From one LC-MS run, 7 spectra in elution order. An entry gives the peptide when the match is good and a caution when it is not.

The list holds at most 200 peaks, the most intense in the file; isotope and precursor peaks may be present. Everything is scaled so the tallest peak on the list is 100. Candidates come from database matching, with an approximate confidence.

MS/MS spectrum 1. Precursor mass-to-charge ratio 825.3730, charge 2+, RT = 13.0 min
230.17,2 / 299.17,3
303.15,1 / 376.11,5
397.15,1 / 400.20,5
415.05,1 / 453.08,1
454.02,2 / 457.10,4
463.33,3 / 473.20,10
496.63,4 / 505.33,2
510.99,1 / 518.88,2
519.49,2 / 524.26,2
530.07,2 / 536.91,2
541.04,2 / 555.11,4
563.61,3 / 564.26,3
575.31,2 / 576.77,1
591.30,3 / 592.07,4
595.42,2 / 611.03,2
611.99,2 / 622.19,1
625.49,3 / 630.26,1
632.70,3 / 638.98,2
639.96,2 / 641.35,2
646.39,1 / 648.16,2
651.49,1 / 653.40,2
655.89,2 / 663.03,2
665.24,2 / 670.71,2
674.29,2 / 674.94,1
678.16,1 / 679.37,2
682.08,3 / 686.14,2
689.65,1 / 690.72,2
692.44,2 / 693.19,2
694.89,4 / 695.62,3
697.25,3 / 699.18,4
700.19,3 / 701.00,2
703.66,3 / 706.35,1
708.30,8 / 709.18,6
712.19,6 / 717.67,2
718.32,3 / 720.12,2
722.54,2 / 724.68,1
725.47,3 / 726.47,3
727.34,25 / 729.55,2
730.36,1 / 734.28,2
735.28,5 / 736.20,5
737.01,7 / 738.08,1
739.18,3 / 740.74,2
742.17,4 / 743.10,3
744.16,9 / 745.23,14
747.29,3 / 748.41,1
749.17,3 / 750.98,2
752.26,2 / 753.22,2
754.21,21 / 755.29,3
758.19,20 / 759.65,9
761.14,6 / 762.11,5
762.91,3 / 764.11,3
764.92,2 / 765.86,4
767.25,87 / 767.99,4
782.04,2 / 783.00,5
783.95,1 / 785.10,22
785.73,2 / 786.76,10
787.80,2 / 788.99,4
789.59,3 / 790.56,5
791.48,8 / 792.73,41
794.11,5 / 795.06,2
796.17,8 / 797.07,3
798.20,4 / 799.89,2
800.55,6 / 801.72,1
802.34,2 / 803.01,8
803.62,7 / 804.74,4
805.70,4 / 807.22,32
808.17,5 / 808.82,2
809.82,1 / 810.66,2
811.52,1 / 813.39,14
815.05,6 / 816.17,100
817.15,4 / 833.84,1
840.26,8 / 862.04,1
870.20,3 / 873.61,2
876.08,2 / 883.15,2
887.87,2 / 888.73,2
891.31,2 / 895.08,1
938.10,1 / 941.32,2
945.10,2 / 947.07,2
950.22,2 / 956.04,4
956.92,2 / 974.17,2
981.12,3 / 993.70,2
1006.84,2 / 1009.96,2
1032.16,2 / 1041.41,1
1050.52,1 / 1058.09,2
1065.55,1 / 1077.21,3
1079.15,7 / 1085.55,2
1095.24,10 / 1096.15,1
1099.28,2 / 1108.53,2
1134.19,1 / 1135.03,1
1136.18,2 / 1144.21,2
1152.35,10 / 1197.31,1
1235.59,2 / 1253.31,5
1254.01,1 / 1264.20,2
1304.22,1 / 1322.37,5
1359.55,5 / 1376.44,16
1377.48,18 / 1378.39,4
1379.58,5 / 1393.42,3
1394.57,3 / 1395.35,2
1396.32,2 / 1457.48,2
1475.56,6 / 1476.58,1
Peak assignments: 524.26 = y4, 682.08 = y6 +GT, 840.26 = y8 +GT, 941.32 = y9 +T, 1095.24 = y11 +PG, 1152.35 = y12 +G, 555.11 = b3 +(tmt)-S(ph)TG, 1475.56 = b13, 400.20 = b2-H3PO4, 457.10 = b3-H3PO4, 712.19 = b6-H3PO4, 870.20 = b8-H3PO4, 1099.28 = b11-H3PO4, 1377.48 = b13-H3PO4, 816.17 = precursor-H2O²⁺, 1096.15 = y11 M+1, 1378.39 = b13-H3PO4 M+1, 1476.58 = b13 M+1
Interpretation: (tmt)-S(ph)TGPGTGTGTAYDR
Confidence: highly likely
Could also be: (tmt)-ST(ph)GPGTGTGTAYDR - less likely
Positional isomers that this scan does not fully resolve.
Formula: C62[13C]4H106N18[15N]O28P | Calculated mass: 1648.7297 Da | Explained intensity: 20% | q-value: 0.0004 | Source protein: Claudin-3 (Cldn3, Q9Z0G9)

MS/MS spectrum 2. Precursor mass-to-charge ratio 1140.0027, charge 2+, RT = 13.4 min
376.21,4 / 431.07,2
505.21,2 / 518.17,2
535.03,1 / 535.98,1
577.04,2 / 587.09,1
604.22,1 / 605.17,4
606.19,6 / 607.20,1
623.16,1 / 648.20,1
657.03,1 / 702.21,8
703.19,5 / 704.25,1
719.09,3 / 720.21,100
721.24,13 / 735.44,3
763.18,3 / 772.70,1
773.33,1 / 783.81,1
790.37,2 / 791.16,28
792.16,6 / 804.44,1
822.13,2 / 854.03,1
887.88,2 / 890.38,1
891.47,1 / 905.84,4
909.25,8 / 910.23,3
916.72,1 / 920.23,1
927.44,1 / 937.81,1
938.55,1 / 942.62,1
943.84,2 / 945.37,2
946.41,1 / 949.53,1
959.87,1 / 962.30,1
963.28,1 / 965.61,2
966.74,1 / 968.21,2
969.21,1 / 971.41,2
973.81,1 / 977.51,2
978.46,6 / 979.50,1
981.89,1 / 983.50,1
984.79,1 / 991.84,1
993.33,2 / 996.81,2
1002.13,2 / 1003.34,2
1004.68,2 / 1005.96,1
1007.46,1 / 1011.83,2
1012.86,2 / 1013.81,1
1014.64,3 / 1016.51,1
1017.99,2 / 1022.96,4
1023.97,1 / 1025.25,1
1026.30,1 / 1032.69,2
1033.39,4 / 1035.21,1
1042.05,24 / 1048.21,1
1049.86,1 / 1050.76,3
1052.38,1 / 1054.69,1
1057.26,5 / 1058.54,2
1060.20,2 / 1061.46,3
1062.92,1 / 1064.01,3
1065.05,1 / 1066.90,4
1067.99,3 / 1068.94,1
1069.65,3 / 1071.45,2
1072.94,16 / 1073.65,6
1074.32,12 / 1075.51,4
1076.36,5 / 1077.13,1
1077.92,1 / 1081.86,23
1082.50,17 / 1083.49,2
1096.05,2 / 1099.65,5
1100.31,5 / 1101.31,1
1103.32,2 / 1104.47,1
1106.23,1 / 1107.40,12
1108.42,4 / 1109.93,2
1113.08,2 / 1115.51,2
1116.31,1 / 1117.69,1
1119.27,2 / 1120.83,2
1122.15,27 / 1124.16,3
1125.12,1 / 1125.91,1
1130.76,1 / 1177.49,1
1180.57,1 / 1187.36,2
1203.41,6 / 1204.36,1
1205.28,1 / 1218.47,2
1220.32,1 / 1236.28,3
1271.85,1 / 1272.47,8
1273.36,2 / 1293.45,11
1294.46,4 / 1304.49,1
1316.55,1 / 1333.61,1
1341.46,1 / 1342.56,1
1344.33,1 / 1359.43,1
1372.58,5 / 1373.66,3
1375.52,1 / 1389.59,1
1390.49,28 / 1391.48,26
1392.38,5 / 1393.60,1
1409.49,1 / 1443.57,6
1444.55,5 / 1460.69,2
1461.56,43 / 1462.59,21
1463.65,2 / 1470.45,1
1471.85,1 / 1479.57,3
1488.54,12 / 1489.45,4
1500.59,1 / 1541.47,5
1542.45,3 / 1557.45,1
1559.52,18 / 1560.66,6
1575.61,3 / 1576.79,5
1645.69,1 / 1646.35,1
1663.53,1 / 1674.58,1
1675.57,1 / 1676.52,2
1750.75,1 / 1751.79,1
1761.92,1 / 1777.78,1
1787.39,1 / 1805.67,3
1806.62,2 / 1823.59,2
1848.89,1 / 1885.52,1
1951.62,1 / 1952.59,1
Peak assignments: 376.21 = y1 +K(tmt), 606.19 = y3 +TE, 909.25 = y6 +SSE, 1076.36 = y7 +S(ph), 1391.48 = y10 +GEE, 1488.54 = y11 +P, 1559.52 = y12 +A, 605.17 = b4, 720.21 = b5 +D, 791.16 = b6 +A, 1074.32 = b9 +PGE, 1203.41 = b10 +E, 978.46 = y7-H3PO4, 1107.40 = y8-H3PO4, 1187.36 = y8-H2O, 1293.45 = y10-H3PO4, 1390.49 = y11-H3PO4, 1461.56 = y12-H3PO4, 1541.47 = y12-H2O, 702.21 = b5-H2O, 1057.26 = b9-NH3, 1272.47 = b11-H3PO4, 1359.43 = b12-H3PO4, 1575.61 = b14-H3PO4, 1805.67 = b16-H3PO4, 763.18 = a6, 607.20 = y3 M+1, 721.24 = b5 M+1, 792.16 = b6 M+1, 910.23 = y6 M+1, 979.50 = y7-H3PO4 M+1, 1075.51 = b9 M+1, 1108.42 = y8-H3PO4 M+1, 1204.36 = b10 M+1, 1273.36 = b11-H3PO4 M+1, 1294.46 = y10-H3PO4 M+1, 1392.38 = y10 M+1, 1462.59 = y12-H3PO4 M+1, 1489.45 = y11 M+1, 1560.66 = y12 M+1, 1806.62 = b16-H3PO4 M+1
Interpretation: (tmt)-SNSSDAPGEES(ph)SSETEK(tmt)
Confidence: more likely than not
Could also be: (tmt)-SNSSDAPGEESS(ph)SETEK(tmt) - less likely; (tmt)-SNSSDAPGEESSS(ph)ETEK(tmt) - less likely
Positional isomers that this scan does not fully resolve.
Source protein: Nucleolar RNA helicase 2 (Ddx21, Q9JIK5)

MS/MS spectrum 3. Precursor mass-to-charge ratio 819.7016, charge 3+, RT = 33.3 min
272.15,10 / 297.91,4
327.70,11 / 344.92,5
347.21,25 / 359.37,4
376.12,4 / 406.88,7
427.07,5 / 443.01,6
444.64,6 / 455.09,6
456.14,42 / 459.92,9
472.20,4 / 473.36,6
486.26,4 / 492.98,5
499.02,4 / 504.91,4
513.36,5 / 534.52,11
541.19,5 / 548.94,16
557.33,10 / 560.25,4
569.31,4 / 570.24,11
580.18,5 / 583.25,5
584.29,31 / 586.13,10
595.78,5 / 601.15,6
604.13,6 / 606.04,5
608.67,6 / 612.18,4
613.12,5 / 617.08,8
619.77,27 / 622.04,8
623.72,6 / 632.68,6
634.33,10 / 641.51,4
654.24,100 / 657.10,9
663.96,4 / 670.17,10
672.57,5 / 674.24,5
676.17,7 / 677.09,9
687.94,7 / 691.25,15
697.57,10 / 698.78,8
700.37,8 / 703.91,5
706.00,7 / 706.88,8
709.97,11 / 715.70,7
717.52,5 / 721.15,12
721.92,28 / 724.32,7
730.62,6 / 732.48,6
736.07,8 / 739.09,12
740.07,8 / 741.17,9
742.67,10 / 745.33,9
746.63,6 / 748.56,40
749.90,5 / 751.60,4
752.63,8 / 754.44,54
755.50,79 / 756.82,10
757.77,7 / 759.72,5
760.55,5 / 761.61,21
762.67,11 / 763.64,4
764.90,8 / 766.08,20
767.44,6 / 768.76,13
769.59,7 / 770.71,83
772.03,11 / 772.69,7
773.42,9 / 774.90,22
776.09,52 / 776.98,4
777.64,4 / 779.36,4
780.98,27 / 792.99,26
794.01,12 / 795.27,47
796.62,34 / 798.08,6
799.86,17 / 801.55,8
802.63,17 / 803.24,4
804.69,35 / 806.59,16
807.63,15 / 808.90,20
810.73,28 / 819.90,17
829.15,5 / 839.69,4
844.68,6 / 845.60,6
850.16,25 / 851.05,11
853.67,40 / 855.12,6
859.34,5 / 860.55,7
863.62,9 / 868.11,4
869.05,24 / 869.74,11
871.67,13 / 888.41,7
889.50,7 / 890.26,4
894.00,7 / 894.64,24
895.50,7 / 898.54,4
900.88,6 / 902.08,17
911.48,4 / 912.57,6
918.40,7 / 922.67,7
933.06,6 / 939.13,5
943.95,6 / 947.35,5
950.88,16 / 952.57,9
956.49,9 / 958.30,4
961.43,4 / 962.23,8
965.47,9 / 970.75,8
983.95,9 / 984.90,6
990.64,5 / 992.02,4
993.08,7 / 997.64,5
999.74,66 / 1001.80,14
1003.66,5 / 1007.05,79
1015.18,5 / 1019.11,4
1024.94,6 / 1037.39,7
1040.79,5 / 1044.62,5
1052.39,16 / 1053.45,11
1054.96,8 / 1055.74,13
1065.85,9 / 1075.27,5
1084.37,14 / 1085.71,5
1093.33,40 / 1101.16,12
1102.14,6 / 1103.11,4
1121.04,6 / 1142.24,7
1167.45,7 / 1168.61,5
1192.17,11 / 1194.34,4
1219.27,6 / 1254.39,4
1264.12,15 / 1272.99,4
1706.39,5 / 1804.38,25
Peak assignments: 347.21 = y3 +GDR, 622.04 = y5 +C(cam)D, 721.15 = y6 +V, 850.16 = y7 +E, 1052.39 = y9 +SD, 1219.27 = y10 +S(ph), 709.97 = y19³⁺, 911.48 = b6, 456.14 = b6²⁺, 548.94 = b8²⁺ +NA, 584.29 = b9²⁺ +A, 619.77 = b10²⁺ +A, 804.69 = b13²⁺ +S(ph)SD, 869.05 = b14²⁺ +E, 1084.37 = b18²⁺, 272.15 = y2-H2O, 654.24 = b11-H3PO4²⁺, 755.50 = b13-H3PO4²⁺, 869.74 = b15-H3PO4²⁺, 1007.05 = b17-H3PO4²⁺, 1093.33 = b19-H3PO4²⁺, 965.47 = y8 or y18-H3PO4²⁺, 851.05 = y7 M+1, 1053.45 = y9 M+1
Interpretation: (tmt)-TVRPEVNAAAS(ph)SDEVC(cam)DGDR
Confidence: highly likely
Could also be: none
Formula: C92[13C]4H159N29[15N]O41PS | Calculated mass: 2456.0842 Da | Explained intensity: 26% | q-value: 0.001 | Source protein: Lysine-specific demethylase PHF2 (Phf2, Q9WTU0)

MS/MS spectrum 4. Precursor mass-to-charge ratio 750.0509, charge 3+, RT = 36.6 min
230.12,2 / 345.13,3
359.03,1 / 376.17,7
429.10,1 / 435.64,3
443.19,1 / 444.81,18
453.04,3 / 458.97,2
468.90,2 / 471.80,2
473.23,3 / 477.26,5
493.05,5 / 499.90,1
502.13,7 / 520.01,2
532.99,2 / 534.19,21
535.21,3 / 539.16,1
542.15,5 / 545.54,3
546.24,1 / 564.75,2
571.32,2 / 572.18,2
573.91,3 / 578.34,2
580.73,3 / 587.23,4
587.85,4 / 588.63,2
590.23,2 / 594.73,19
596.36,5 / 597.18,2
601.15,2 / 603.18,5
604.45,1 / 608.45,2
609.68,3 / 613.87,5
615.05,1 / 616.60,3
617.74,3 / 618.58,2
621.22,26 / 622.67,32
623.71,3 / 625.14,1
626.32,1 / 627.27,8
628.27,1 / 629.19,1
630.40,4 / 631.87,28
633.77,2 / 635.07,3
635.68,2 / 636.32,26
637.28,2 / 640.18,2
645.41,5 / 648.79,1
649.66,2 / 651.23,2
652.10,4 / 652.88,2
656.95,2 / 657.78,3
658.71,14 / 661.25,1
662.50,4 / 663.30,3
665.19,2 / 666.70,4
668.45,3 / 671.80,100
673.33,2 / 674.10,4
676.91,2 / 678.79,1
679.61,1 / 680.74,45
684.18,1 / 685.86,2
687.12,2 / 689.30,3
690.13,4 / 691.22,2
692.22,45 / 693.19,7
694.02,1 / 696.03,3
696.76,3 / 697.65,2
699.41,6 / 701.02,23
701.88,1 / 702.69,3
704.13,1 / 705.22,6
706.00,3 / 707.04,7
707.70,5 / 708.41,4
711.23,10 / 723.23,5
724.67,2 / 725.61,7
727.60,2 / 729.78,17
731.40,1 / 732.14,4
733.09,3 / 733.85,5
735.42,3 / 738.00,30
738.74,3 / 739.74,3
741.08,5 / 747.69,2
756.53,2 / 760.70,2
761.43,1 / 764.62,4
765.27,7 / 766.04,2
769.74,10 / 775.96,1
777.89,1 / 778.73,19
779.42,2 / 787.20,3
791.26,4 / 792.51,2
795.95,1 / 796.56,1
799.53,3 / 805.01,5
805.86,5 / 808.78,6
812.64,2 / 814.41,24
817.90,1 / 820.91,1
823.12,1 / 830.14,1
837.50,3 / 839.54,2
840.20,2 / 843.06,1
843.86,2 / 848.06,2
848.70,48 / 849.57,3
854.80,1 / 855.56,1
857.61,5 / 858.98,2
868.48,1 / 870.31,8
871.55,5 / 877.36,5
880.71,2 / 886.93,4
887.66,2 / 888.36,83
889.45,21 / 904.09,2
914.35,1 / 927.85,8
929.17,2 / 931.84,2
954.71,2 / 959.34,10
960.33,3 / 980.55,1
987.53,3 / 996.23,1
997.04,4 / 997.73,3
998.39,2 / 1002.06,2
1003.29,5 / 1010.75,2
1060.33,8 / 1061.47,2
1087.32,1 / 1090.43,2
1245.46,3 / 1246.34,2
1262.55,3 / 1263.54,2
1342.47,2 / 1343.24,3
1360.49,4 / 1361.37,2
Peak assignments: 376.17 = y1 +K(tmt), 477.26 = y2 +T, 534.19 = y3 +G, 621.22 = y4 +S, 692.22 = y5 +A, 791.26 = y6 +V, 888.36 = y7 +P, 444.81 = y7²⁺, 959.34 = y8 +A, 1245.46 = y11 +GQT, 473.23 = b2 +(tmt)-RS, 640.18 = b3 +S(ph), 787.20 = b4 +F, 1003.29 = b6 +SE, 1060.33 = b7 +G, 1360.49 = b10 +QTA, 680.74 = b10²⁺, 778.73 = b12²⁺ +PV, 814.41 = b13²⁺ +A, 603.18 = y4-H2O, 870.31 = y7-H2O, 542.15 = b3-H3PO4, 689.30 = b4-H3PO4, 345.13 = b4-H3PO4²⁺, 453.04 = b6-H3PO4²⁺, 1090.43 = b8-H3PO4, 636.32 = b9-H2O²⁺, 1262.55 = b10-H3PO4, 631.87 = b10-H3PO4²⁺, 671.80 = b10-H2O²⁺, 769.74 = b12-H2O²⁺, 765.27 = b13-H3PO4²⁺, 808.78 = b14-H3PO4²⁺, 848.70 = b14-H2O²⁺, 927.85 = b16-H2O²⁺, 594.73 = b8²⁺ or y10²⁺, 729.78 = b12-H3PO4²⁺ or b11²⁺, 535.21 = y3 M+1, 693.19 = y5 M+1, 889.45 = y7 M+1, 960.33 = y8 M+1, 1061.47 = b7 M+1, 1246.34 = y11 M+1, 1263.54 = b10-H3PO4 M+1, 1361.37 = b10 M+1
Interpretation: (tmt)-RSS(ph)FSEGQTAPVASGTK(tmt)
Confidence: about even
Could also be: (tmt)-RS(ph)SFSEGQTAPVASGTK(tmt) - less likely; (tmt)-RSSFS(ph)EGQTAPVASGTK(tmt) - less likely
Positional isomers that this scan does not fully resolve.
Source protein: Run domain Beclin-1-interacting and cysteine-rich domain-containing protein (Rubcn, Q80U62)

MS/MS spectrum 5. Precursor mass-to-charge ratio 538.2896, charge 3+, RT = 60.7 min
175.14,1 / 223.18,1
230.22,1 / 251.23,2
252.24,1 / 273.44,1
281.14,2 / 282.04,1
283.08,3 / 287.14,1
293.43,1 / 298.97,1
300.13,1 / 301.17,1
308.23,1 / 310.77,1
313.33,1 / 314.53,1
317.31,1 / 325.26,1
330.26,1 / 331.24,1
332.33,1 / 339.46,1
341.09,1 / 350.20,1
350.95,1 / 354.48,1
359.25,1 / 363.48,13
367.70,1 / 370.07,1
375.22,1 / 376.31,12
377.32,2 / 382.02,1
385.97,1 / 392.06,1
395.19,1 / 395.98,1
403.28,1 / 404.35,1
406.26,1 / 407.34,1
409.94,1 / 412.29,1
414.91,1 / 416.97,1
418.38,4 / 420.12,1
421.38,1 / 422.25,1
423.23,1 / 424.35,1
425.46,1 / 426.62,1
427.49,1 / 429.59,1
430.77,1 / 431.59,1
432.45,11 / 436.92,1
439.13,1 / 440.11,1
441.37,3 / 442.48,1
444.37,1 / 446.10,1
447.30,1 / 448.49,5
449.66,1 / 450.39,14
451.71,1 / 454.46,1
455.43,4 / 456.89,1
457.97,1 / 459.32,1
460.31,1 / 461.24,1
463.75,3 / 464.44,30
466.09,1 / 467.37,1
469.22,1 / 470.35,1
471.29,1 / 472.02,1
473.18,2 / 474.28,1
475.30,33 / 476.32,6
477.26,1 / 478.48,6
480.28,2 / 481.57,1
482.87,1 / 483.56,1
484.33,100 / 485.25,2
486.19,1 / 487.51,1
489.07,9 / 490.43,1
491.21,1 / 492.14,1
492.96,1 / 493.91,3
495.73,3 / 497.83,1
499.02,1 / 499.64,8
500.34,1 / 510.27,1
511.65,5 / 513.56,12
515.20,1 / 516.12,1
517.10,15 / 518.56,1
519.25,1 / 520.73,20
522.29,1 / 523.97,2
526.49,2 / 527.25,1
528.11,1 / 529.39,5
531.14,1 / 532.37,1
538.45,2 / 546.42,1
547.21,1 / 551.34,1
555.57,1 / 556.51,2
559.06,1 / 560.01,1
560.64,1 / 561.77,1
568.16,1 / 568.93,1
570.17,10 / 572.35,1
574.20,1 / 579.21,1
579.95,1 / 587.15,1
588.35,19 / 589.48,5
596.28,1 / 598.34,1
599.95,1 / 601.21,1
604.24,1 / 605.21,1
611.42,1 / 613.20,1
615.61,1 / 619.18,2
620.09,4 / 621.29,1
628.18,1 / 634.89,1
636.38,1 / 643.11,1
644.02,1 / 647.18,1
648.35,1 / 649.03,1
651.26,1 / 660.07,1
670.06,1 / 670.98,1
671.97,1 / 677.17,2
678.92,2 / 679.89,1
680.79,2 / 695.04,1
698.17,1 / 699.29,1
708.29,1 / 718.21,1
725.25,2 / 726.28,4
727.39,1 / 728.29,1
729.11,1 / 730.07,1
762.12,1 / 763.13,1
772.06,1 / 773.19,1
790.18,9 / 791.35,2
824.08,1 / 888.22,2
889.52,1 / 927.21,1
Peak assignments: 376.31 = y1 +K(tmt), 475.30 = y2 +V, 588.35 = y3 +L, 363.48 = y4²⁺ +H, 448.49 = y6²⁺ +GL, 513.56 = b7²⁺, 464.44 = b7-H3PO4²⁺, 520.73 = b8-H3PO4²⁺, 570.17 = b8²⁺ or b9-H3PO4²⁺, 377.32 = y1 M+1, 476.32 = y2 M+1, 589.48 = y3 M+1
Interpretation: (tmt)-SSM(ox)S(ph)GLHLVK(tmt)
Confidence: about even
Could also be: (tmt)-S(ph)SM(ox)SGLHLVK(tmt) - less likely; (tmt)-SS(ph)M(ox)SGLHLVK(tmt) - less likely
Positional isomers that this scan does not fully resolve.
Source protein: Acetyl-CoA carboxylase 1 (Acaca, Q5SWU9)

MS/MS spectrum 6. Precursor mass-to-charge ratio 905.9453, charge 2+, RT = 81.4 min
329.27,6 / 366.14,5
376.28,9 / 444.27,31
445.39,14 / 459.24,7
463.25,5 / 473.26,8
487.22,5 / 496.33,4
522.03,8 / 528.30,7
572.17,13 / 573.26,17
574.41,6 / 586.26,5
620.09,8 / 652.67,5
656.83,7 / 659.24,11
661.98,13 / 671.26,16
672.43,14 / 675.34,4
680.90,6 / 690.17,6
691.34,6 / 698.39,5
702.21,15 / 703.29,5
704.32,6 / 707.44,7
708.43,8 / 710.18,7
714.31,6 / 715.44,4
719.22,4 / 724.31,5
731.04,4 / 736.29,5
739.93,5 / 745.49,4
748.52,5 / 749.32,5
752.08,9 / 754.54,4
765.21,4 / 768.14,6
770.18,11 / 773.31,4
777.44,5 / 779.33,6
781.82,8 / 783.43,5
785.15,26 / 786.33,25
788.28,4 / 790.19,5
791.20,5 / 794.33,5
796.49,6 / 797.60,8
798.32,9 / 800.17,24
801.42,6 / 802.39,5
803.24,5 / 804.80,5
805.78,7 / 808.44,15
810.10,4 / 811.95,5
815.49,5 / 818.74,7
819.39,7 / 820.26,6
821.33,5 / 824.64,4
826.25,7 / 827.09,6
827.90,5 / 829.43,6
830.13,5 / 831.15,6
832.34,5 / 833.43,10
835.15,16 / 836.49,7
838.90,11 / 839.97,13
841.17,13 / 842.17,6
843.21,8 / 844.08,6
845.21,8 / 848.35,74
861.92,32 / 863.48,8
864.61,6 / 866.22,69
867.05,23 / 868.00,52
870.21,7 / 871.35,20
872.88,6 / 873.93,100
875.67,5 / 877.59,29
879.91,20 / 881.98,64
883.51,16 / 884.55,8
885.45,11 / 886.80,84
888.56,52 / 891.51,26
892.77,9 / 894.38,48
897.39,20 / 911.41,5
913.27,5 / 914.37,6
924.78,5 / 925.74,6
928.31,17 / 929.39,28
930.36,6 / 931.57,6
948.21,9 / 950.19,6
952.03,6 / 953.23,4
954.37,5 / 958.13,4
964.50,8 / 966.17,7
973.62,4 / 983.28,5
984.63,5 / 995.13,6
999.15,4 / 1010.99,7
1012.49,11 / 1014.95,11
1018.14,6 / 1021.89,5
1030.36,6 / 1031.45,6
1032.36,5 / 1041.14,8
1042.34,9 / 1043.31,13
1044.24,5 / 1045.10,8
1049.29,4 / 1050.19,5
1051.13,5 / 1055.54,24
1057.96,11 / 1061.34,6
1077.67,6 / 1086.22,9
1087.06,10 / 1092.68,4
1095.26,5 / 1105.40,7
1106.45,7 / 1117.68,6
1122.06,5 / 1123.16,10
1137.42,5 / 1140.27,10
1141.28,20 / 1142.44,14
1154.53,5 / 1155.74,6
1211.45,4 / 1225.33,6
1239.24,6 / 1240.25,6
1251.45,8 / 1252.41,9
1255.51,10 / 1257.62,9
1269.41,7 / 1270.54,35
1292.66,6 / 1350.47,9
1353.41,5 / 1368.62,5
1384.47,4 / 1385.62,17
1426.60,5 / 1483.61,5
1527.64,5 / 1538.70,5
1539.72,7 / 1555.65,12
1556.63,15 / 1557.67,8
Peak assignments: 459.24 = y4, 572.17 = y5 +L, 671.26 = y6 +V, 800.17 = y7 +E, 928.31 = y8 +Q, 444.27 = b2 +(tmt)-VD, 573.26 = b3 +E, 702.21 = b4 +E, 1140.27 = b7 +T(ph)QE, 1269.41 = y11-H3PO4, 1350.47 = y11-NH3, 1384.47 = y12-H3PO4, 785.15 = b5-H3PO4, 913.27 = b6-H3PO4, 1042.34 = b7-H3PO4, 1141.28 = b8-H3PO4, 1538.70 = b12-H3PO4, 574.41 = b3 M+1, 703.29 = b4 M+1, 1142.44 = b8-H3PO4 M+1
Interpretation: (tmt)-VDEET(ph)QEVLGNLR
Confidence: highly likely
Could also be: none
Formula: C70[13C]4H125N19[15N]O30P | Calculated mass: 1809.8713 Da | Explained intensity: 12% | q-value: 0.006 | Source protein: 45 kDa calcium-binding protein (Sdf4, Q61112)

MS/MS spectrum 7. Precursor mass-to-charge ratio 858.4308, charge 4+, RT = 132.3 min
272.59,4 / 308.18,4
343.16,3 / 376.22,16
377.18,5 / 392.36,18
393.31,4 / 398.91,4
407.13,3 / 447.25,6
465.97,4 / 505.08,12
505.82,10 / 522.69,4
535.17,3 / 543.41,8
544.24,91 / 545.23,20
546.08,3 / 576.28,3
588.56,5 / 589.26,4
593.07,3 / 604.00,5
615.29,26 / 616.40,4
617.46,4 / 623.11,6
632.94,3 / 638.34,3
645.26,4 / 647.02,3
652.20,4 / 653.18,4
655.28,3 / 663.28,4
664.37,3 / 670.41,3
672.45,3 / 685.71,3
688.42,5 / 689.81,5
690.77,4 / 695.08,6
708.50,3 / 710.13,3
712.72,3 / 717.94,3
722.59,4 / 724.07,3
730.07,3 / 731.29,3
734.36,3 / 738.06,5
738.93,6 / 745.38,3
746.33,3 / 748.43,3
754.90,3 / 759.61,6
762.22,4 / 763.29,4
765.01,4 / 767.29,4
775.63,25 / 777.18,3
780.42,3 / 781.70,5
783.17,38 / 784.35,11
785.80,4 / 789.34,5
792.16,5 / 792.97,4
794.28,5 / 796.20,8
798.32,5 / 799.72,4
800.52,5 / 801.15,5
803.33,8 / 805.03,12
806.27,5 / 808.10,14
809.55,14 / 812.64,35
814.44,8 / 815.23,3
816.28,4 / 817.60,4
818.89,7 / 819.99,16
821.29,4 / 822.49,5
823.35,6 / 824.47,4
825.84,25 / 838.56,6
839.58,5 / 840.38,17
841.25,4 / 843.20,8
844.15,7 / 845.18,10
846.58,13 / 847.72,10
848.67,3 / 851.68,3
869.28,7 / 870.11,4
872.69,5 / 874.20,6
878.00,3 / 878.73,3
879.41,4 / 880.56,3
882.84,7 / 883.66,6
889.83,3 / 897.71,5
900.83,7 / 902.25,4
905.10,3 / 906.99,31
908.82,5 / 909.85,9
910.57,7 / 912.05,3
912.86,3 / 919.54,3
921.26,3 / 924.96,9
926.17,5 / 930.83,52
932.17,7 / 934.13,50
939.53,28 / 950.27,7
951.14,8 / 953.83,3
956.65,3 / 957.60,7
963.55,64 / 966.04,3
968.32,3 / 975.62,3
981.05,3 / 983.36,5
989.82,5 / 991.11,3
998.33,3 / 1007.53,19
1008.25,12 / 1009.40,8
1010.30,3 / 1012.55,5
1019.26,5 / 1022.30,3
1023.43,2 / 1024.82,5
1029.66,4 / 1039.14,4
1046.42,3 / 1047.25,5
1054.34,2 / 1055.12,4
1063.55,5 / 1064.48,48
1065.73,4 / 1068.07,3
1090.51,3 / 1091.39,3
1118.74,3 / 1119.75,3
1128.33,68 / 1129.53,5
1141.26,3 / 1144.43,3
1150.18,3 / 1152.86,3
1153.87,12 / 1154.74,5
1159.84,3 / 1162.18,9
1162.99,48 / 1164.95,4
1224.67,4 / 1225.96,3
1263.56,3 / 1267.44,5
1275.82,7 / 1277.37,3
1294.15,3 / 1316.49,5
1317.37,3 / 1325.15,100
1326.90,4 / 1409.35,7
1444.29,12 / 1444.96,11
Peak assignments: 376.22 = y1 +K(tmt), 447.25 = y2 +A, 544.24 = y3 +P, 615.29 = y4 +A, 392.36 = y6²⁺ +PA, 343.16 = b1 +(tmt)-L, 843.20 = b6, 934.13 = b15²⁺, 1007.53 = b16²⁺ +F, 1064.48 = b17²⁺ +L, 1128.33 = b18²⁺ +Q, 1444.29 = b24²⁺, 924.96 = b15-H2O²⁺, 1162.99 = b19-H3PO4²⁺, 783.17 = y6 or y12²⁺, 377.18 = y1 M+1, 545.23 = y3 M+1, 616.40 = y4 M+1
Interpretation: (tmt)-LSVGEQPDVAHDPYEFLQS(ph)PEPAAPAK(tmt)
Confidence: almost certain
Could also be: none
Formula: C146[13C]8H235N34[15N]2O50P | Calculated mass: 3429.6899 Da | Explained intensity: 29% | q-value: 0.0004 | Source protein: Bromodomain-containing protein 9 (Brd9, Q3UQU0)

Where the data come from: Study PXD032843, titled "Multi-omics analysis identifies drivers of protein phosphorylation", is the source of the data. The biological material was derived from Mus musculus. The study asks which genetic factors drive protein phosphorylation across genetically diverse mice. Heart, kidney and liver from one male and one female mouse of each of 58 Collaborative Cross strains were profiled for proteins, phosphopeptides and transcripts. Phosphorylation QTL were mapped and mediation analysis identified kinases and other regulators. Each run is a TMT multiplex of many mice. Conditions of this sample: strain: Collaborative Cross strains (mixed in multiplex); material: liver; treatment: fasted 6 hours; extract: Fe-NTA phosphopeptide enrichment; multiplexed samples: male and female mice of 58 Collaborative Cross strains plus pooled reference. Proteolytic enzyme: trypsin. These are CID spectra. Fragment tolerance: 0.5 m/z.